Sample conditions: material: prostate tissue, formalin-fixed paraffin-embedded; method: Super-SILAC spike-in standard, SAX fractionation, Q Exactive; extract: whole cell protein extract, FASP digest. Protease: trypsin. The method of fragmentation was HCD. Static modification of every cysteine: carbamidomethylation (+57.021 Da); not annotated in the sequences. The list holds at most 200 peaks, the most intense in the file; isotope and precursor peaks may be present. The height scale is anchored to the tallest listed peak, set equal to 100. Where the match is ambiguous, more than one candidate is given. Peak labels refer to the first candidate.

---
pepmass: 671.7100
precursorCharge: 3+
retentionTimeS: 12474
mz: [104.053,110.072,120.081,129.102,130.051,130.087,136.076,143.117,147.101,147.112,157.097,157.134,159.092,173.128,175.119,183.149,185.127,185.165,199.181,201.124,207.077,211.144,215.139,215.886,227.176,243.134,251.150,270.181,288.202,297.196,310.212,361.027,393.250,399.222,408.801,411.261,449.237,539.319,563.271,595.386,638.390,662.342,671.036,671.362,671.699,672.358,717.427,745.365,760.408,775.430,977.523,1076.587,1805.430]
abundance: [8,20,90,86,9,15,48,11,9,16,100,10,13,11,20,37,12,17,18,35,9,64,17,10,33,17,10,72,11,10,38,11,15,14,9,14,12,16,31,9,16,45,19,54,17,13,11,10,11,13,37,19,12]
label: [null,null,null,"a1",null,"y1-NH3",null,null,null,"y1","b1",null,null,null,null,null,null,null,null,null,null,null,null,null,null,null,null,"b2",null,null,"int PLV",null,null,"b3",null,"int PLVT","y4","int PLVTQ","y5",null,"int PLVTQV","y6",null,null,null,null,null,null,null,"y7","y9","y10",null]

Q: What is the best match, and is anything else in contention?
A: {"[+43.0058]-LLEPLVTQVTTLVNTSNK": "99%"}

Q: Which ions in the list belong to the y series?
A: y1, y4, y5, y6, y7, y9 and y10.

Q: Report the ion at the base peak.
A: Assignment for m/z 157.097: b1, i.e. the first residue (L), charge 1+.